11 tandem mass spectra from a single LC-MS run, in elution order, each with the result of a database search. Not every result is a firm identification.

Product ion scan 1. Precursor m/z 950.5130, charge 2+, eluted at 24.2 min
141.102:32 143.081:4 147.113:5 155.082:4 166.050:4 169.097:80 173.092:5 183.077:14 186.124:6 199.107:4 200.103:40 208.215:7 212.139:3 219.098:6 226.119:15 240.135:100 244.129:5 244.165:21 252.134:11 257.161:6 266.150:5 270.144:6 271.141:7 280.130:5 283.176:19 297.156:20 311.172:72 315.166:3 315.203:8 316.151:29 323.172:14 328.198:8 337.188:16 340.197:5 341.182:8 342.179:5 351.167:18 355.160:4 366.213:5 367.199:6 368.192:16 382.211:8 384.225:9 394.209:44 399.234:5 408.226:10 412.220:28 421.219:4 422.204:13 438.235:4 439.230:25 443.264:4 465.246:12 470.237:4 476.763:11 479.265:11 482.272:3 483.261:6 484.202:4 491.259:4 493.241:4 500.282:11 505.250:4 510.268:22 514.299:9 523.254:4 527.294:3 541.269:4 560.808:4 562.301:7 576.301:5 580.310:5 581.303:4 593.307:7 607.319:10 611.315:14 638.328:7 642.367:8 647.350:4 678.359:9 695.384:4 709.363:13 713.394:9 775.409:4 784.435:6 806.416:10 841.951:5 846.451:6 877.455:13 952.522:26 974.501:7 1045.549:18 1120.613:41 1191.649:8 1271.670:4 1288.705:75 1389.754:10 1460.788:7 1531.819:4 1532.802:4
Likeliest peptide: AQPAAATPAPAPAAAQAQAPK isolated at M+1 (high)
Matched intensity: 61%
Protein match: Large ribosomal subunit protein eL29 (RPL29, A0ABI8A1R0)
Precursor neutral mass: 1899.011 Da (M+1 peak)
Assigned peaks: y1 (147.113), b2-NH3 (183.077), b2 (200.103), internal-AAT-H2O (226.119), internal-PAA (240.135), internal-AAT (244.129), y2 (244.165), internal-ATP-H2O (252.134), internal-PAP (266.150), internal-ATP (270.144), internal-AAQ (271.141), b3-NH3 (280.130), b3 (297.156), internal-PAAA (311.172), internal-AAAT (315.166), y3 (315.203), internal-PAPA (337.188), a4 (340.197), internal-AATP (341.182), internal-AAAQ (342.179), b4-NH3 (351.167), internal-TPAP (367.199), b4 (368.192), internal-PAPAA (408.226), internal-PAAAT (412.220), b5-H2O (421.219), b5-NH3 (422.204), b5 (439.230), y4 (443.264), y10(2+) (476.763), internal-PAPAAA (479.265), a6 (482.272), b6-NH3 (493.241), b6 (510.268), y5 (514.299), y12(2+) (560.808), b7-H2O (593.307), b7 (611.315), y15(2+) (695.384), y7 (713.394), y8 (784.435), y19-NH3(2+) (841.951), y10 (952.522), y12 (1120.613), y13 (1191.649), y14-NH3 (1271.670), y14 (1288.705), y15 (1389.754), y16 (1460.788), y17 (1531.819)

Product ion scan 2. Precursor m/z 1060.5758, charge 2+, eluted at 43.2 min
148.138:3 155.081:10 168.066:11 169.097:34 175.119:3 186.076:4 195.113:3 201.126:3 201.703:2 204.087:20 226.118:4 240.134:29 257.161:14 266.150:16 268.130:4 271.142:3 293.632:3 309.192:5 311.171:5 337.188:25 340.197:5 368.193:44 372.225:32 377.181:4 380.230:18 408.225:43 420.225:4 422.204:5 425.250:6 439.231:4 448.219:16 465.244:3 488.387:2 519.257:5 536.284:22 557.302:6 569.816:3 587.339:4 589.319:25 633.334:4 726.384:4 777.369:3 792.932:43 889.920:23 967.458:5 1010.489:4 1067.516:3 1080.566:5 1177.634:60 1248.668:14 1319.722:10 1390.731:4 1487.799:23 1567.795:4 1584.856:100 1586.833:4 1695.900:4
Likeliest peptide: PAPAAQPPAAAPPSAVGSPAAAPR (high)
Matched intensity: 73%
Protein match: CHCH domain-containing protein (CHCHD2, A0ABI7XXQ6)
Precursor neutral mass: 2119.137 Da
Assigned peaks: b2 (169.097), y1 (175.119), internal-PP (195.113), internal-QP (226.118), internal-APA (240.134), b3 (266.150), internal-AAQ (271.142), a4 (309.192), internal-APAA (311.171), b4 (337.188), internal-PAAQ (368.193), a5 (380.230), b5 (408.225), internal-PAAQP (465.244), b6-NH3 (519.257), b6 (536.284), y13(2+) (589.319), b7 (633.334), y8 (726.384), y18(2+) (792.932), y12 (1080.566), y13 (1177.634), y14 (1248.668), y15 (1319.722), y16 (1390.731), y17 (1487.799), y18 (1584.856), y19-NH3 (1695.900)

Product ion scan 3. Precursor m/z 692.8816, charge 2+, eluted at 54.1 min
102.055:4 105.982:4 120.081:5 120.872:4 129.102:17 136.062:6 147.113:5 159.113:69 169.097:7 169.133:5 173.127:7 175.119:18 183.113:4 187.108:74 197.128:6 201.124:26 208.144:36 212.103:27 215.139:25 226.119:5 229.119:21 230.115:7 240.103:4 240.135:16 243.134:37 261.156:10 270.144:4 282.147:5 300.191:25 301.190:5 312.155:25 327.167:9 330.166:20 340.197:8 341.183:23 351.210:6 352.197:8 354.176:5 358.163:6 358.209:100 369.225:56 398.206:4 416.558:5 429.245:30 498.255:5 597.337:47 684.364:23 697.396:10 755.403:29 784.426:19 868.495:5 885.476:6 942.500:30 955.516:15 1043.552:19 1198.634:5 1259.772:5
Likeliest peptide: SVLESIASPAAPNK isolated at M+1 (high)
Matched intensity: 69%
Protein match: non-specific serine/threonine protein kinase (PAK3, A0ABI7XC03)
Precursor neutral mass: 1383.749 Da (M+1 peak)
Assigned peaks: Imm-E (102.055), y1-H2O (129.102), y1 (147.113), a2 (159.113), b2-H2O (169.097), internal-SI-CO (173.127), internal-SI-H2O (183.113), b2 (187.108), internal-SI (201.124), internal-PN (212.103), internal-LE-CO (215.139), internal-PAA (240.135), internal-LE (243.134), y2 (261.156), b3 (300.191), internal-LES-H2O (312.155), internal-ASPA (327.167), internal-LES (330.166), y3-H2O (340.197), y3-NH3 (341.183), internal-AAPN (354.176), y3 (358.209), y4 (429.245), b5-H2O (498.255), y6 (597.337), y7 (684.364), y8 (755.403), y9 (868.495), b10 (955.516)

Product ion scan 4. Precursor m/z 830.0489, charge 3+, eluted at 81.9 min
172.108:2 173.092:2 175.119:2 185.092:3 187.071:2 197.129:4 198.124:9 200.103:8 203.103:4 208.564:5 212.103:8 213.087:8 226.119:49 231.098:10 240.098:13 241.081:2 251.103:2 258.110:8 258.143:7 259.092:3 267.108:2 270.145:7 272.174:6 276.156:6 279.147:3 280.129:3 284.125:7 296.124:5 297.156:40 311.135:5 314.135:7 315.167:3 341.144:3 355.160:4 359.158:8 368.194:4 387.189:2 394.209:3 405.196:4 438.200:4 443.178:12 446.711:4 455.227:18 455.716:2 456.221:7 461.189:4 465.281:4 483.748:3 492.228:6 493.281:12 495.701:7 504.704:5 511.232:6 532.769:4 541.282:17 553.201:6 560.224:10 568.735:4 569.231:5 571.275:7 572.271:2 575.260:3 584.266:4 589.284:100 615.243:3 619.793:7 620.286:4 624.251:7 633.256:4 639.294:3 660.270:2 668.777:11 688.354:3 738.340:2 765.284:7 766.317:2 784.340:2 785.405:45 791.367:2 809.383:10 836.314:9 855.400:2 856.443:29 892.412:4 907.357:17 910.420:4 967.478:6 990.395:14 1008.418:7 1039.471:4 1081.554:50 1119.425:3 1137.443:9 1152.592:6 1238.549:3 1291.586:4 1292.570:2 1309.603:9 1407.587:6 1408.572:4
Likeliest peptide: KGEGT[Phospho]PDAATEQAAPQAPVPSEEK (high)
Matched intensity: 87%
Protein match: Neuromodulin (GAP43, Q6S9D9)
Precursor neutral mass: 2487.125 Da
Assigned peaks: internal-QA-CO (172.108), internal-AT (173.092), internal-PS (185.092), internal-GE (187.071), internal-PV (197.129), internal-PQ-CO (198.124), internal-QA (200.103), y3(2+) (203.103), internal-PD (213.087), internal-PQ (226.119), internal-TE (231.098), internal-EQ-H2O (240.098), internal-EE-H2O (241.081), internal-EQ (258.110), y2-H2O (258.143), internal-EE (259.092), y2 (276.156), internal-PDA (284.125), internal-PSE-H2O (296.124), b3-H2O (297.156), internal-PSE (314.135), b3 (315.167), internal-TEQ-H2O (341.144), b4-NH3 (355.160), internal-TEQ (359.158), internal-QAAP (368.194), y3-H2O (387.189), internal-PQAP (394.209), y3 (405.196), internal-PSEE (443.178), b5-H3PO4 (455.227), b10-H3PO4(2+) (455.716), y9-H2O(2+) (483.748), y4 (492.228), internal-PQAPV (493.281), b10-H2O(2+) (495.701), b10(2+) (504.704), y10-NH3(2+) (532.769), y10(2+) (541.282), b5 (553.201), b11-H2O(2+) (560.224), b11(2+) (569.231), y5-H2O (571.275), b12-H3PO4(2+) (584.266), y5 (589.284), b13-H3PO4(2+) (619.793), b12-H2O(2+) (624.251), b12(2+) (633.256), b13-NH3(2+) (660.270), b13(2+) (668.777), y6 (688.354), b8-H3PO4 (738.340), b7 (765.284), y7 (785.405), b9-H3PO4 (809.383), b8 (836.314), y8 (856.443), b9 (907.357), b10-H3PO4 (910.420), y9-NH3 (967.478), b10-H2O (990.395), b10 (1008.418), b11-H3PO4 (1039.471), y10 (1081.554), b11-H2O (1119.425), b11 (1137.443), y11 (1152.592), b13-H3PO4 (1238.549), b14-H3PO4 (1309.603), b14 (1407.587)

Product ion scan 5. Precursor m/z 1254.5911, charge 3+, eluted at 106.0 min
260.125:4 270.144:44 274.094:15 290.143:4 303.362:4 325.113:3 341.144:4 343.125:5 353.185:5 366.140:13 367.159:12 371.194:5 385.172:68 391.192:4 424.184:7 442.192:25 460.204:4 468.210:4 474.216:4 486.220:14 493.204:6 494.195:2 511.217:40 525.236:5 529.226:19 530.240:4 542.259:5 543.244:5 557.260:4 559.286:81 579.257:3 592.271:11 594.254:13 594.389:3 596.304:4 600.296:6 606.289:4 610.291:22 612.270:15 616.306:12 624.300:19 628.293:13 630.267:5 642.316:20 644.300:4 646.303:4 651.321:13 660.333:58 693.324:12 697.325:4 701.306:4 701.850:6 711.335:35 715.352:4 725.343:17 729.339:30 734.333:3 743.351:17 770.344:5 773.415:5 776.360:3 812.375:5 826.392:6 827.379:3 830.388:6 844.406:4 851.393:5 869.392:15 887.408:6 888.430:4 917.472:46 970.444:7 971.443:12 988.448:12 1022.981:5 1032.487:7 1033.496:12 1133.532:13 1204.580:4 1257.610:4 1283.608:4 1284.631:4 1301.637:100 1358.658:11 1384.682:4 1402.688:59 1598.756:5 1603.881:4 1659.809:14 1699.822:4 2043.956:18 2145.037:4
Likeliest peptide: SATPATDGSVTPATDGSVTPATDGSITPATDGSITPATDR isolated at M+2 (high)
Matched intensity: 61%
Protein match: CaM kinase like vesicle associated (CAMKV, A0ABI7ZD31)
Precursor neutral mass: 3760.751 Da (M+2 peak)
Assigned peaks: b3 (260.125), internal-ATP (270.144), y2 (290.143), internal-TPAT (371.194), internal-PATD (385.172), y3 (391.192), internal-PATDG (442.192), internal-PATDGS (529.226), y5-NH3 (542.259), y5 (559.286), y6-H2O (642.316), b7 (644.300), y13(2+) (651.321), y6 (660.333), y14-NH3(2+) (693.324), b8 (701.306), y14(2+) (701.850), b9-H2O (770.344), y7 (773.415), b10-H2O (869.392), b10 (887.408), y9 (917.472), b11-H2O (970.444), b11-H2O+i (971.443), b11 (988.448), y10 (1032.487), y10+i (1033.496), y11 (1133.532), y12 (1204.580), b14 (1257.610), y13-H2O (1283.608), y13-NH3 (1284.631), y13 (1301.637), y14-H2O (1384.682), y14 (1402.688), y17 (1659.809), y21 (2043.956), y22 (2145.037)

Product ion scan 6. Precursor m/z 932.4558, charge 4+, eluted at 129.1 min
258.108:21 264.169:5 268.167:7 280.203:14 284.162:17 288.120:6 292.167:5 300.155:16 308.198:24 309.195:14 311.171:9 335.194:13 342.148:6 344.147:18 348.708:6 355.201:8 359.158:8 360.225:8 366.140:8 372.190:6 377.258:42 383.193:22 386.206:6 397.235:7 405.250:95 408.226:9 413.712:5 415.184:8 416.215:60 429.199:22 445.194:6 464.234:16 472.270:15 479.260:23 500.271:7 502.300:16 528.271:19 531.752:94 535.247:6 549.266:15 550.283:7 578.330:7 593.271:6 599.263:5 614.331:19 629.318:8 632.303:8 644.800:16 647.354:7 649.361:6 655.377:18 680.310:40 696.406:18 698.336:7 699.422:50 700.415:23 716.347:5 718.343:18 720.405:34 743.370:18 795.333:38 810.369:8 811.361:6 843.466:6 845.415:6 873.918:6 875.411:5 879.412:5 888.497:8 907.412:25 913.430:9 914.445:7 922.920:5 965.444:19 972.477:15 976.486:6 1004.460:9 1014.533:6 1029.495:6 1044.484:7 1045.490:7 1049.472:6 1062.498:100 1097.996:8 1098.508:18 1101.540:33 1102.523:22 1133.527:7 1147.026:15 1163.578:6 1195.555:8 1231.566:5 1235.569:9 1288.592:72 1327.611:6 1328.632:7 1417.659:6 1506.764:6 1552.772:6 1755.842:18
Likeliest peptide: ALDEVTSSQPPPLPPPPPQETQEPEPGLDSEETSK isolated at M+3 (low); else ALDEVTSSQPPPLPPPPPQETQ[Deamidated]EPEPGLDSEETSK isolated at M+2 (very low); else ALDEVTSSQPPPLPPPPPQ[Deamidated]ETQEPEPGLDSEETSK isolated at M+2 (very low)
Deamidation and a 13C precursor both add about 1 Da.
Protein match: ADF-H domain-containing protein (DBN1, A0ABI7Y810)
Precursor neutral mass: 3725.794 Da (M+3 peak)
Assigned peaks (best match): internal-PGL (268.167), internal-PPP (292.167), b3 (300.155), internal-PPL (308.198), y3 (335.194), internal-DEV (344.147), internal-QET (359.158), internal-PGLD (383.193), internal-PPPL (405.250), b4 (429.199), internal-DEVT (445.194), y4 (464.234), a5 (500.271), internal-PPPLP (502.300), b5 (528.271), y10(2+) (531.752), internal-PPPQE (549.266), y5 (593.271), internal-PPPPPQ (614.331), b6 (629.318), y12(2+) (644.800), y6 (680.310), b7-H2O (698.336), b7 (716.347), y7 (795.333), b9-H2O (913.430), y9 (965.444), y10-H2O (1044.484), y10-H2O+i (1045.490), y19(2+) (1049.472), y10 (1062.498), y20(2+) (1097.996), y12 (1288.592)

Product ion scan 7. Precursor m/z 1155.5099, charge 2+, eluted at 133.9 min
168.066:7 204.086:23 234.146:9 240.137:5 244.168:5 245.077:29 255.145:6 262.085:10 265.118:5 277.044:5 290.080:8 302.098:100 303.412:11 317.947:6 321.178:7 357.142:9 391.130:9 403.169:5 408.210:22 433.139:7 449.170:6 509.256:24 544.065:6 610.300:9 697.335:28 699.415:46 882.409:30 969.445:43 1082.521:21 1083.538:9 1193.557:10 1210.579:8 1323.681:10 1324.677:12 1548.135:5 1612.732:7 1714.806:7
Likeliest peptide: DEGMYTC[Carbamidomethyl]ELQLSGQSTTSSSK isolated at M+1 (high)
Matched intensity: 72%
Protein match: Thy-1 membrane glycoprotein (THY1, A0ABI7YUA5)
Precursor neutral mass: 2309.005 Da (M+1 peak)
Assigned peaks: y2 (234.146), b2 (245.077), internal-TC[Carbamidomethyl] (262.085), internal-YT (265.118), internal-C[Carbamidomethyl]E (290.080), b3 (302.098), y3 (321.178), internal-TC[Carbamidomethyl]E (391.130), y4 (408.210), b4 (433.139), y5 (509.256), y6 (610.300), y7 (697.335), y9 (882.409), y10 (969.445), y11 (1082.521), y12-NH3 (1193.557), y12 (1210.579), y13 (1323.681), y13+i (1324.677), y15 (1612.732)

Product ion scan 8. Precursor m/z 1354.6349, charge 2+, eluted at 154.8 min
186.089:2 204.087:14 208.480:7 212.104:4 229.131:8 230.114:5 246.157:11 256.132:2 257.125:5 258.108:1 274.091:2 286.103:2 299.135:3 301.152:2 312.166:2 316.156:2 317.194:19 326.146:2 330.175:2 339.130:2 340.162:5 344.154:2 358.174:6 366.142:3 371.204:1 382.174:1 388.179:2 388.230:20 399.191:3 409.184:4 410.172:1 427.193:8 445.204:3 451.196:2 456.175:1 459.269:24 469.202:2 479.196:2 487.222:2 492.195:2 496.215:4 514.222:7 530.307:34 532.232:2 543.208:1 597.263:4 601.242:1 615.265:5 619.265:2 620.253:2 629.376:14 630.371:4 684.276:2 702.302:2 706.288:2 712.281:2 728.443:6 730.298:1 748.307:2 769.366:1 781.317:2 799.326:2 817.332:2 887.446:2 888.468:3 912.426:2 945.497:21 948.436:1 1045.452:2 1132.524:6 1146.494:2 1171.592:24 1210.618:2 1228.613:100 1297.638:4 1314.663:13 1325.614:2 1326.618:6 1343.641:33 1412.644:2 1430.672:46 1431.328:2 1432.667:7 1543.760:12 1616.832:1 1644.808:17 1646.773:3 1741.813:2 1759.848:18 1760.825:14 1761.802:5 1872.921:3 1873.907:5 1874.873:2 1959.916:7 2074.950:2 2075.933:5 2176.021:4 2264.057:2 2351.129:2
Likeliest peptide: GAGATSSTDSLDTLSN[Deamidated]GPEGC[Carbamidomethyl]VVAAAAAR isolated at M+1 (fairly high)
Matched intensity: 73%
Protein match: IF rod domain-containing protein (NEFH, A0ABI7ZCU4)
Precursor neutral mass: 2707.255 Da (M+1 peak)
Assigned peaks: b3 (186.089), internal-GAT-H2O (212.104), y2-NH3 (229.131), internal-GAT (230.114), y2 (246.157), b4 (257.125), internal-AGAT (301.152), y3 (317.194), b5-H2O (340.162), b5 (358.174), y4-NH3 (371.204), y4 (388.230), b6-H2O (427.193), b6 (445.204), y5 (459.269), b7-H2O (514.222), y6 (530.307), b7 (532.232), y7 (629.376), y8 (728.443), b9-H2O (730.298), b9 (748.307), b10-H2O (817.332), y9 (888.468), y10 (945.497), b11 (948.436), b12-H2O (1045.452), b13-H2O (1146.494), y12 (1171.592), y13-H2O (1210.618), y13 (1228.613), y28(2+) (1325.614), y14-NH3 (1326.618), y14 (1343.641), y15-H2O (1412.644), y15 (1430.672), y16 (1543.760), y17 (1644.808), y18-H2O (1741.813), y18 (1759.848), y19 (1872.921), y21 (2074.950), y22 (2176.021)

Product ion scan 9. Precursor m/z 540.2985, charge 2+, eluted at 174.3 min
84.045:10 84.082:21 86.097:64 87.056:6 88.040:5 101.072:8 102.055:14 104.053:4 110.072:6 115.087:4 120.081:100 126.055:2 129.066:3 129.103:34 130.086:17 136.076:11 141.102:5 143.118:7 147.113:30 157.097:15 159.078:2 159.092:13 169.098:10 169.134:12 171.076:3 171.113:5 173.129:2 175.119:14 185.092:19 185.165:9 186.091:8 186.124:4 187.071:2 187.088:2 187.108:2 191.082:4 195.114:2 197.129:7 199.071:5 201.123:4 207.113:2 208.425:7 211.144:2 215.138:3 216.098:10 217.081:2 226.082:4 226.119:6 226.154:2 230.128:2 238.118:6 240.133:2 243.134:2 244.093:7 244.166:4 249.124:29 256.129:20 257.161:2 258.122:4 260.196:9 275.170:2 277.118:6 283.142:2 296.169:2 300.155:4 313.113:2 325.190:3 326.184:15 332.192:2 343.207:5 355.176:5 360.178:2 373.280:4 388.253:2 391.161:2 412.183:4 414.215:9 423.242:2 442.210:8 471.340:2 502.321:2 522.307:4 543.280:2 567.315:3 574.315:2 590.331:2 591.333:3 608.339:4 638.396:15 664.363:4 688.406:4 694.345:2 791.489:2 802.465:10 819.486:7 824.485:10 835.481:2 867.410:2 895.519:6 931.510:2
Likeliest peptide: FEGGSVELLK isolated at M+1 (fairly high)
Matched intensity: 46%
Protein match: enoyl-CoA hydratase (HADHA, A0ABI7XMS2)
Precursor neutral mass: 1078.582 Da (M+1 peak)
Assigned peaks: Imm-E-H2O (84.045), Imm-K-NH3 (84.082), Imm-L/I (86.097), Imm-E (102.055), Imm-F (120.081), y1-H2O (129.103), y1-NH3 (130.086), y1 (147.113), internal-EGG-H2O (226.082), internal-EGG (244.093), a2 (249.124), y2 (260.196), b2 (277.118), y3 (373.280), b4 (391.161), y4 (502.321), y8 (802.465), y9 (931.510)

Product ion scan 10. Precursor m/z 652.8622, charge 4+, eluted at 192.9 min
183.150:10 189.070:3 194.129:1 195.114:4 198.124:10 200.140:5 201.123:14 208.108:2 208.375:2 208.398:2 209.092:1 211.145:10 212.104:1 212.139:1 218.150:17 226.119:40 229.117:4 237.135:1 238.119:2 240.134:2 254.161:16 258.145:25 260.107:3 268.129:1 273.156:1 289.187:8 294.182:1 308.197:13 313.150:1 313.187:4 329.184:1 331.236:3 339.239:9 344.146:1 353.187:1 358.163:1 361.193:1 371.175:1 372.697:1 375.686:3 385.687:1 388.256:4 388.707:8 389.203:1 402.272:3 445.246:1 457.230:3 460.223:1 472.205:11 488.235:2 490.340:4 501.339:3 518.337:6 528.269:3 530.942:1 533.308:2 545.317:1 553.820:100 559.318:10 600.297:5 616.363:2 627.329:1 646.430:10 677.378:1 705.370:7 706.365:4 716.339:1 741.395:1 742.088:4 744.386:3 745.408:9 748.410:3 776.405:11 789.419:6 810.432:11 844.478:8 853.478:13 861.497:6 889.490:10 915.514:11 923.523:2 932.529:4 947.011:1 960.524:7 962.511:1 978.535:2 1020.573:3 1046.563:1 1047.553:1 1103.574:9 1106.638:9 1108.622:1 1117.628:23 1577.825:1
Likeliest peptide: ASPQPPLPIKPSTADPRPPAGEALAK isolated at M+2 (low)
Precursor neutral mass: 2607.420 Da (M+2 peak)
Assigned peaks: y2-H2O (200.140), y2-NH3 (201.123), y2 (218.150), internal-PAG (226.119), b3-H2O (238.119), internal-PPL (308.197), internal-SPQ (313.150), internal-KPS (313.187), y3 (331.236), internal-PIK (339.239), y4 (402.272), internal-PSTAD (472.205), internal-PPLPI (518.337), internal-PQPPL (533.308), y11(2+) (553.820), internal-PPLPIK (646.430), y16(2+) (789.419), y9 (853.478), y11 (1106.638), y16 (1577.825)

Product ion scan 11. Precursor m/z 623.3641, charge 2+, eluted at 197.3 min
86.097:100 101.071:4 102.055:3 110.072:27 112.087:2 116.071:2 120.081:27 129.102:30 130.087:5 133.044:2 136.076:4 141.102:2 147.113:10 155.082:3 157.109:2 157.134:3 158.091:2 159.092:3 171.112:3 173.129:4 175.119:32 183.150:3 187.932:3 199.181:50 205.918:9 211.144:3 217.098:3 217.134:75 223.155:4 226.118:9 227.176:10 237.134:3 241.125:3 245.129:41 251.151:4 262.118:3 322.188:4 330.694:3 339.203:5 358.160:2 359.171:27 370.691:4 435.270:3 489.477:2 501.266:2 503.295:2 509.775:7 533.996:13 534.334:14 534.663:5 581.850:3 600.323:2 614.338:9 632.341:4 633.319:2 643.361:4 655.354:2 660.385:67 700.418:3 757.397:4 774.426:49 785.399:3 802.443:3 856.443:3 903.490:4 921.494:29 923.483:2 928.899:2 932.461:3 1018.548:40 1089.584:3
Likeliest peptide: LLPFNPQLFR isolated at M+1 (high)
Matched intensity: 73%
Protein match: Endonuclease domain containing 1 (ENDOD1, A0ABI7XBC2)
Precursor neutral mass: 1244.714 Da (M+1 peak)
Assigned peaks: Imm-L/I (86.097), Imm-Q (101.071), Imm-R-NH3 (112.087), Imm-F (120.081), y1-H2O (157.109), y1-NH3 (158.091), y1 (175.119), internal-LP-CO (183.150), a2 (199.181), internal-LP (211.144), internal-PF-CO (217.134), internal-PQ (226.118), b2 (227.176), internal-PF (245.129), internal-FN (262.118), y2 (322.188), y5(2+) (330.694), internal-PQL (339.203), internal-PFN (359.171), y3 (435.270), y8-NH3(2+) (501.266), y8(2+) (509.775), y5-NH3 (643.361), y5 (660.385), y6-NH3 (757.397), y6 (774.426), y7 (921.494), y8 (1018.548)

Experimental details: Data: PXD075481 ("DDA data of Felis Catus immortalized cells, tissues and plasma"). Material from Felis catus was analysed. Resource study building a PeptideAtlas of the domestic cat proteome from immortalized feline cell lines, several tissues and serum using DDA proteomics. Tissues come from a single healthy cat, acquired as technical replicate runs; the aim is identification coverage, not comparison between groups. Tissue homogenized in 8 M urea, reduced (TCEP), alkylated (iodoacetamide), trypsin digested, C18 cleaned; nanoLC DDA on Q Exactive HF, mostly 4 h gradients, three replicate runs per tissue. Sample conditions: material: brain tissue; health: healthy. For digestion, trypsin was used. MS/MS on Q Exactive HF, fragmentation by HCD.